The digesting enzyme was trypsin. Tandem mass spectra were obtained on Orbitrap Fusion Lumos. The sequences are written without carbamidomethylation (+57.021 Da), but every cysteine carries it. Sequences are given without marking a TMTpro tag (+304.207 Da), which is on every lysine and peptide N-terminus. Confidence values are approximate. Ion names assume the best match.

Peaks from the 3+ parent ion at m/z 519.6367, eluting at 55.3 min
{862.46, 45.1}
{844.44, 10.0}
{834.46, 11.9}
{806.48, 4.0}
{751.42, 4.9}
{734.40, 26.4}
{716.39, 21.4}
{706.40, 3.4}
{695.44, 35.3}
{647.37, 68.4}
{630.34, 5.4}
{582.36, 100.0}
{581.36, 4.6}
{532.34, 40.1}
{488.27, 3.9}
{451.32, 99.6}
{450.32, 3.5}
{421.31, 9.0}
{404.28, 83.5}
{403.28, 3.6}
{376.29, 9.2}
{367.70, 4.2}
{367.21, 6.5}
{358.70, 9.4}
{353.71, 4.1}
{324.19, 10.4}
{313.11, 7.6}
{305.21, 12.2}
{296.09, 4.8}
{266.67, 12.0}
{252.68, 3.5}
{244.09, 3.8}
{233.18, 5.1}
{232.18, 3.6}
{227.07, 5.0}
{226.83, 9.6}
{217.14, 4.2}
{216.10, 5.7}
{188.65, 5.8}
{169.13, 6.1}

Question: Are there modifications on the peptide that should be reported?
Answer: The answer is no.

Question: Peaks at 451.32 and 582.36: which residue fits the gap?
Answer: The distance between the peaks is 131.04, which fits the residue mass of methionine (M), 131.04.

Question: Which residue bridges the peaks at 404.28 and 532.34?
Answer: The separation is 128.06, consistent with glutamine (Q) at residue mass 128.06.

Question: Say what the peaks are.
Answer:
y1 +K: 451.32
y2 +M: 582.36
y3 +L: 695.44
b1 +V: 404.28
b2 +Q: 532.34
b3 +D: 647.37
b4 +S: 734.40
b5 +Q: 862.46
y4-17: 806.48
b3-17: 630.34
b4-18: 716.39
b5-18: 844.44
a1: 376.29
a4: 706.40
a5: 834.46
int. SQ: 216.10
int. QD: 244.09
whole tag: 305.21

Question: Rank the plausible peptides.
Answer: VQDSQLMK
Reliability: very high, 99%

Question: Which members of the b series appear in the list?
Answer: b1, b2, b3, b4 and b5.

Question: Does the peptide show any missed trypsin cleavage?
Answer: No missed cleavages.

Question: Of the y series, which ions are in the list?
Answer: y1, y2 and y3.

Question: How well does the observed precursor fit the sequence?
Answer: Error -0.4 ppm vs. calculated m/z 519.6369.